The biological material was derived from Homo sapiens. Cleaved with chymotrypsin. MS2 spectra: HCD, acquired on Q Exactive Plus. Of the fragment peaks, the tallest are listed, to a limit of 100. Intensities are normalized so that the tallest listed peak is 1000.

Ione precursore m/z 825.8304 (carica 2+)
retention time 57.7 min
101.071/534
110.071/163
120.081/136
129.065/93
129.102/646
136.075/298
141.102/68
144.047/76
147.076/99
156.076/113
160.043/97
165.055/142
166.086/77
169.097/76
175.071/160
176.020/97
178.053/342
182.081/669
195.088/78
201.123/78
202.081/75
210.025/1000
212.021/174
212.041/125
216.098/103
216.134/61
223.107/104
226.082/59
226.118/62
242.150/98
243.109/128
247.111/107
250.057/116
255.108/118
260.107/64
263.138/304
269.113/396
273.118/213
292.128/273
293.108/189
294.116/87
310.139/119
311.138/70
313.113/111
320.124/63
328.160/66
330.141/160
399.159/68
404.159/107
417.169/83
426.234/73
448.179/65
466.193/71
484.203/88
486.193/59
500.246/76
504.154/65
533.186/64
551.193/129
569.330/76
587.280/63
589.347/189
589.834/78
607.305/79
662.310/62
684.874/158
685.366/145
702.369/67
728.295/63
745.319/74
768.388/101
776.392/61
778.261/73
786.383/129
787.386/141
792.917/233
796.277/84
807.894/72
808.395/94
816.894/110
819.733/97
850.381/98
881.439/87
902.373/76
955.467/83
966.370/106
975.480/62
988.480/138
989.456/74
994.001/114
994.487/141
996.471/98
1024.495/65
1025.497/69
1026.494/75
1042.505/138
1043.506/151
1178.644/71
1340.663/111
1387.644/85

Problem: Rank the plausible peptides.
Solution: GSQMM[Oxidation]GGMGLSNQSSY
Match probability: 95%

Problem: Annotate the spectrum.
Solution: 101.071 [immonium Q], 136.075 [immonium Y], 182.081 [y1], 255.108 [b3-H2O], 269.113 [y2], 273.118 [b3], 404.159 [b4], 466.193 [y4-H2O], 484.203 [y4], 533.186 [b5-H2O], 551.193 [b5], 778.261 [b8-H2O], 796.277 [b8]

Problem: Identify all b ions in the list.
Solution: b3, b4, b5 and b8.

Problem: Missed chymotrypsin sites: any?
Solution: 1 skipped, after L10.

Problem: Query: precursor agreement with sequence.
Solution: Theoretical m/z = 825.8315, thus error = -1.3 ppm.

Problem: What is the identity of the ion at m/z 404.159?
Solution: The m/z 404.159 peak is b4, meaning the first 4 residues (GSQM), charge 1+.